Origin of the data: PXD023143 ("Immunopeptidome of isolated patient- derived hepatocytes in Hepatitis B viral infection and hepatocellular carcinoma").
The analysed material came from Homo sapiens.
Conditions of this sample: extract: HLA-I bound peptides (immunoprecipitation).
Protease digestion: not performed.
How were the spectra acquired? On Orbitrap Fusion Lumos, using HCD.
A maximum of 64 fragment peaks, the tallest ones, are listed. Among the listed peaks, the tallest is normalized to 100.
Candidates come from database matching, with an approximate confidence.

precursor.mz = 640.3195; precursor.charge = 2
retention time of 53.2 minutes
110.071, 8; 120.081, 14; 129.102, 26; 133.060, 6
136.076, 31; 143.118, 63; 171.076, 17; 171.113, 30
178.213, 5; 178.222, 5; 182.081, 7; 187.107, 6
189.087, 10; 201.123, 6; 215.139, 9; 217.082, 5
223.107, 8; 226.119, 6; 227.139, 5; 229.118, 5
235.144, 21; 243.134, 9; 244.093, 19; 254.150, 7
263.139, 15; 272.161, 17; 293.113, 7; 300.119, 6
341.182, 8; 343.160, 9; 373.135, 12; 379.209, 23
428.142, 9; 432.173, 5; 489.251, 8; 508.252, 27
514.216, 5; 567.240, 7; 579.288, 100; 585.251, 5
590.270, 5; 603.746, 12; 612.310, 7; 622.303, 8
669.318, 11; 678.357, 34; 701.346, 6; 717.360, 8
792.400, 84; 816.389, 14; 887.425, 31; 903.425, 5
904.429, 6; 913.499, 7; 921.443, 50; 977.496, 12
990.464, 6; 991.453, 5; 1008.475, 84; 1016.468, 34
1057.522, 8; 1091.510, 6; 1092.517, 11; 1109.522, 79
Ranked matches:
1. GITSENVAERFG (99%)
PTMs: none
Chemical formula: C54H86N16O20
Calculated monoisotopic mass: 1278.6204 Da
Error: +3.1 ppm
Explained intensity: 66%
Species: Homo sapiens
Measured neutral mass: 1278.624 Da
Interpreted peaks: F immonium at 120.081 | a2 at 143.118 | int TS-H2O at 171.076 | b2 at 171.113 | int TS at 189.087 | int IT at 215.139 | int SE at 217.082 | y2 at 223.107 | int EN at 244.093 | b3-H2O at 254.150 | b3 at 272.161 | b4-H2O at 341.182 | int ENV at 343.160 | y3 at 379.209 | int TSEN at 432.173 | y4 at 508.252 | y5 at 579.288 | b6-NH3 at 585.251 | y6 at 678.357 | b7 at 701.346 | y7 at 792.400 | y8-H2O at 903.425 | y8 at 921.443 | y9-H2O at 990.464 | y9-NH3 at 991.453 | y9 at 1008.475 | b10 at 1057.522 | y10-H2O at 1091.510 | y10 at 1109.522